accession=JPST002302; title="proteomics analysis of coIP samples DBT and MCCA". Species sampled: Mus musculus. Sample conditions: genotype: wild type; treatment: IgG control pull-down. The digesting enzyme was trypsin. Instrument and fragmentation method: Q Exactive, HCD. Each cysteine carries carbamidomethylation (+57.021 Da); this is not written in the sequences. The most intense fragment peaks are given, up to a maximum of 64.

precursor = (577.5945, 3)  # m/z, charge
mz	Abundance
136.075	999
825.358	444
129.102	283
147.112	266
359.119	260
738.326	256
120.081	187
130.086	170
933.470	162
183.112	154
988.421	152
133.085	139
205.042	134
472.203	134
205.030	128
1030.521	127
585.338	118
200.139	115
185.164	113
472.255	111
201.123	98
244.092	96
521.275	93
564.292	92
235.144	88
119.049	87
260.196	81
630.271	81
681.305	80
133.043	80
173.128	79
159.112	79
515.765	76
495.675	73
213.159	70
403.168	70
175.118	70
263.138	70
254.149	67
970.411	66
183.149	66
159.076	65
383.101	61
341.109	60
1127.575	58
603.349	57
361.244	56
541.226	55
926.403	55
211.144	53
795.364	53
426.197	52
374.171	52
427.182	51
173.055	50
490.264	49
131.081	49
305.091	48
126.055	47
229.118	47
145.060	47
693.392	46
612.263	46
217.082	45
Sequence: ASLN[Deamidated]GADIYSGCCTLK (confidence 0.90)
Elemental formula: C71H115N19O27S2
Share of listed intensity explained: 59%
Backbone bonds with an ion: 10 of 15
Organism: Mus musculus
Order not shown by the fragments: A1-S2, L3-D7
Identified fragments: 129.102: y1-H2O; 130.086: y1-NH3; 131.081: a2; 133.043: imm C(cam); 136.075: imm Y; 145.060: int. SG; 147.112: y1; 159.076: b2; 173.055: int. N[Deamidated]G; 173.128: int. SL-CO; 183.112: int. SL-H2O; 201.123: int. SL; 229.118: int. LN[Deamidated]; 244.092: int. N[Deamidated]GA; 254.149: b3-H2O; 260.196: y2; 305.091: int. SGC; 359.119: int. N[Deamidated]GAD; 361.244: y3; 426.197: b5-H2O; 427.182: b5-NH3; 521.275: y4; 612.263: b7-H2O; 630.271: b7; 681.305: y5; 738.326: y6; 825.358: y7; 970.411: y8-H2O; 988.421: y8